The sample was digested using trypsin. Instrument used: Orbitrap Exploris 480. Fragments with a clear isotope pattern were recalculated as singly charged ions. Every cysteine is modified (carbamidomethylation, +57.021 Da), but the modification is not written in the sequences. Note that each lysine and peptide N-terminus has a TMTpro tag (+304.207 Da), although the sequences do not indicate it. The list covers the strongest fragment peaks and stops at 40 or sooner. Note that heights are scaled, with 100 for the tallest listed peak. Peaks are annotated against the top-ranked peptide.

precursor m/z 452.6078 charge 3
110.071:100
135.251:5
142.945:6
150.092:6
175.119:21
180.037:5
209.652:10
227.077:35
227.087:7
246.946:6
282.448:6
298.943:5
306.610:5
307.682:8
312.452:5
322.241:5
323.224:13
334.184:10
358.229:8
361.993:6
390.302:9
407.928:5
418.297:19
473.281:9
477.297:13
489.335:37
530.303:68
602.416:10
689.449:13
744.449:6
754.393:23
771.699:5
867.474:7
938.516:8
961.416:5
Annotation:
y1 +R	175.119
y4 +ANL	473.281
y5 +G	530.303
y6²⁺ +H	334.184
y7 +S	754.393
y8 +L	867.474
y9 +A	938.516
b1 +L	418.297
b2 +A	489.335
b3 +L	602.416
b4 +S	689.449
a1	390.302
Imm-H	110.071
Interpretation: LALSHGANLR
Assignment confidence: 99%
Could also be: none
Modifications: only the fixed ones; Backbone bonds with an ion: 7 of 9; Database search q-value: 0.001; Residues whose order the peaks leave open: A7-L9